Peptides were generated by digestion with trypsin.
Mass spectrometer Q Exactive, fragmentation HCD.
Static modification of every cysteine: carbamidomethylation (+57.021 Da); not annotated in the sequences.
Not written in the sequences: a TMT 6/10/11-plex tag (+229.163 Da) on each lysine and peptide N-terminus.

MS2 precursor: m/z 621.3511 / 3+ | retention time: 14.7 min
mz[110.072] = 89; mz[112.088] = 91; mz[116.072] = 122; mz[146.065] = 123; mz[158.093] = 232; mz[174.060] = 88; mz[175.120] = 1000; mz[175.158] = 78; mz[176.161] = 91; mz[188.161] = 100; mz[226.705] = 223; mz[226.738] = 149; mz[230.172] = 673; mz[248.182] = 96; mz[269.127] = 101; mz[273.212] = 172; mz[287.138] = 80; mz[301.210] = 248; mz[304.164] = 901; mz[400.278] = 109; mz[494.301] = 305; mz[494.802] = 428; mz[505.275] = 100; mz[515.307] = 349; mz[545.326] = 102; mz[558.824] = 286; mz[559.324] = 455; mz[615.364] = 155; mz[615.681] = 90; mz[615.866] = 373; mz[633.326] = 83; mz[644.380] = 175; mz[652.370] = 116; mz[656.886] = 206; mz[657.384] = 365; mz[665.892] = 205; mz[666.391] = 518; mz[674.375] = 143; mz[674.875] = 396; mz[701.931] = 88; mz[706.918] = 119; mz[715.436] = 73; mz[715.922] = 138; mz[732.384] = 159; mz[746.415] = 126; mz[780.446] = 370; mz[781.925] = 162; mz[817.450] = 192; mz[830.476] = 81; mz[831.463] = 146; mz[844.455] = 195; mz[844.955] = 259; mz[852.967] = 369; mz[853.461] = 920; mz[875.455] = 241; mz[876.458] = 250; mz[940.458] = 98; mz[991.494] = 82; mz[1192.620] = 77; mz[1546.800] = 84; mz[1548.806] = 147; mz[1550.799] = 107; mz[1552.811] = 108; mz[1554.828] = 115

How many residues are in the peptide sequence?
A total of 12 residues.

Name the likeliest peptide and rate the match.
AVDKDELTVEER [secure]

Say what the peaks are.
y1 (175.120) | y2 (304.164) | whole tag (230.172) | b3 (515.307) | b5++ (494.301) | b6++ (558.824) | y7 13C (876.458) | b1 (301.210) | y7 (875.455) | y1-NH3 (158.093) | b8-H2O++ (656.886) | b8++ (665.892) | a1 (273.212) | b7++ (615.364) | y9++ (674.375) | y6 (746.415) | b9-NH3++ (706.918) | b2 (400.278) | immonium R-NH3 (112.088) | parent-NH3+++ (615.681) | y5 (633.326) | y2-NH3 (287.138)

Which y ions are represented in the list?
y1, y2, y5, y6, y7 and y9.

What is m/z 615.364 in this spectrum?
The ion observed at m/z 615.364 is b7++. It represents the first 7 residues (AVDKDEL), charge 2+.